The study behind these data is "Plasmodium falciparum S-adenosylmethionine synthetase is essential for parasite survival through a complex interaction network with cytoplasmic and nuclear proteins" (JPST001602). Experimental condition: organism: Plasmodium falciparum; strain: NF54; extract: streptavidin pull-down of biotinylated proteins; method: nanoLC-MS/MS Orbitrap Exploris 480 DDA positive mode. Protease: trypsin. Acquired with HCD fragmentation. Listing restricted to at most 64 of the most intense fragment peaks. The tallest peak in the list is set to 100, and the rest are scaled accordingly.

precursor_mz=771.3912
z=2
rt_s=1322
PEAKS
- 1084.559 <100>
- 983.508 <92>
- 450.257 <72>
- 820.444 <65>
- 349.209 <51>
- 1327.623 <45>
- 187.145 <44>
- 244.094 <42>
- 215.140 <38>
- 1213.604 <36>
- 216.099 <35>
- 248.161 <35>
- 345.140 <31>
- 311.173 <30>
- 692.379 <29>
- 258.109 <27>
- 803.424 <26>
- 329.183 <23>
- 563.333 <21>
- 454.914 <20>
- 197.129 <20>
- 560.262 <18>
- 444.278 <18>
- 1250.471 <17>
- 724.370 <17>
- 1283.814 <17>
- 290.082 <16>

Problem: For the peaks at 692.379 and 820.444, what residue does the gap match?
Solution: A difference of 128.065 is observed; it matches glutamine (Q), residue mass 128.059.

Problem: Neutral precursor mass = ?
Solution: Using (m/z − 1.00728) × 2, the mass is 1540.768 Da.

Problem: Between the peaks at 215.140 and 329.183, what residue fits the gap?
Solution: The spacing comes out at 114.043. That corresponds to asparagine (N), residue mass 114.043.

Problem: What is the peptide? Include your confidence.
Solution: LTNETYQEITTTK
Posterior probability: 0.99

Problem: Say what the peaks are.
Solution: a2 = 187.145, b2-18 = 197.129, b2 = 215.140, internal TN = 216.099, internal NE = 244.094, y2 = 248.161, internal QE = 258.109, b3-18 = 311.173, b3 = 329.183, internal TNE = 345.140, y3 = 349.209, y4 = 450.257, y6 = 692.379, y7 = 820.444, y8 = 983.508, y9 = 1084.559, y10 = 1213.604

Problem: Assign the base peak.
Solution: m/z 1084.559 is due to y9, that is, the last 9 residues (TYQEITTTK), charge 1+.